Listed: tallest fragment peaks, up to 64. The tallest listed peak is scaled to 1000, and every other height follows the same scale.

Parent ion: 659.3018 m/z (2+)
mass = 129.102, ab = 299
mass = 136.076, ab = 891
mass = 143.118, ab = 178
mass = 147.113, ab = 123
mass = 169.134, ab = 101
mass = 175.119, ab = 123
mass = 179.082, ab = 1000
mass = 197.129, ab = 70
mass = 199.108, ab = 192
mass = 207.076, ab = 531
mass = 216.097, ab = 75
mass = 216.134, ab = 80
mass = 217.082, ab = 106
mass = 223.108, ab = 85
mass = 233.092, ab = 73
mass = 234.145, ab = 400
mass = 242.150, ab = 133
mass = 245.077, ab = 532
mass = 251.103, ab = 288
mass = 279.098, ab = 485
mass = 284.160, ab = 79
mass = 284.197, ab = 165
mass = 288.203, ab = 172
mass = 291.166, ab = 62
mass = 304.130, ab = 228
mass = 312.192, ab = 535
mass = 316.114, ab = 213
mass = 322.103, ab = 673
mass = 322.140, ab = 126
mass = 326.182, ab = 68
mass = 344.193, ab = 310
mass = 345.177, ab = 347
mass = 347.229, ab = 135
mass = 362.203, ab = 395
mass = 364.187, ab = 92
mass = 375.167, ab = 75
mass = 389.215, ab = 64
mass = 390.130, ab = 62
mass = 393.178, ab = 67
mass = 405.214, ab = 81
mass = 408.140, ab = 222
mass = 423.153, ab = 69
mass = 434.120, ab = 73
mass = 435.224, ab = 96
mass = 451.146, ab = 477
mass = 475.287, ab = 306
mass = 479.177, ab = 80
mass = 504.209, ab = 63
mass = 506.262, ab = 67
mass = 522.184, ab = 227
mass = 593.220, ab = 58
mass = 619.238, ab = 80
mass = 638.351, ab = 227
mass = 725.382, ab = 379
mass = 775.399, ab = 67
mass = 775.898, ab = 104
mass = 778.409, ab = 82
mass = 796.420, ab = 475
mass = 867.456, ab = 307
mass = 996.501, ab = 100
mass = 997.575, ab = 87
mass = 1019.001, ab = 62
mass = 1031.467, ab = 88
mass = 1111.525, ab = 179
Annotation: {"147.113": "y1 +K", "234.145": "y2 +S", "362.203": "y3 +Q", "475.287": "y4 +I", "638.351": "y5 +Y", "725.382": "y6 +S", "796.420": "y7 +A", "867.456": "y8 +A", "996.501": "y9 +E", "1111.525": "y10 +D", "207.076": "b1 +[Carbamyl]-Y", "322.103": "b2 +D", "451.146": "b3 +E", "522.184": "b4 +A", "593.220": "b5 +A", "129.102": "y1-H2O", "216.134": "y2-H2O", "344.193": "y3-H2O", "345.177": "y3-NH3", "778.409": "y7-H2O", "179.082": "a1", "423.153": "a3", "216.097": "internal QS", "217.082": "internal DE-CO", "223.108": "internal SY-CO", "233.092": "internal SY-H2O", "242.150": "internal IQ", "245.077": "internal DE", "251.103": "internal SY", "304.130": "internal ASY-H2O", "316.114": "internal DEA", "322.140": "internal ASY", "364.187": "internal SYI", "393.178": "internal AASY", "405.214": "internal YIQ", "435.224": "internal ASYI", "136.076": "imm(Y)"}
Best hit: [Carbamyl]-YDEAASYIQSK
Assignment confidence: 0.99
Modified residues: carbamylation on the N-terminus
Error: +0.4 ppm
Matched intensity: 74%
Bonds covered: 10 of 10
Protein: Guanine nucleotide-binding protein G(i) subunit alpha-2 (GNAI2, P04899)
Protein's organism: Homo sapiens
Precursor neutral mass: 1316.589 Da
Stretches of unproven order: none

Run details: Taxonomy: Homo sapiens. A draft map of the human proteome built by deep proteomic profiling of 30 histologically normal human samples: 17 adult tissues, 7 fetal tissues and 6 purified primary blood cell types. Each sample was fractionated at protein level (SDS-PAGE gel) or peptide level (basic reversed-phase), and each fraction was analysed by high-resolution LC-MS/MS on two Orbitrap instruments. Experimental condition: clinical group: histologically normal; time: adult; material: CD4+ T cells; extract: basic reversed-phase peptide fractionation; method: basic reversed-phase fractionation, LTQ Orbitrap Elite; fraction: 18. The digestion used trypsin. The peptide ions were fragmented by HCD.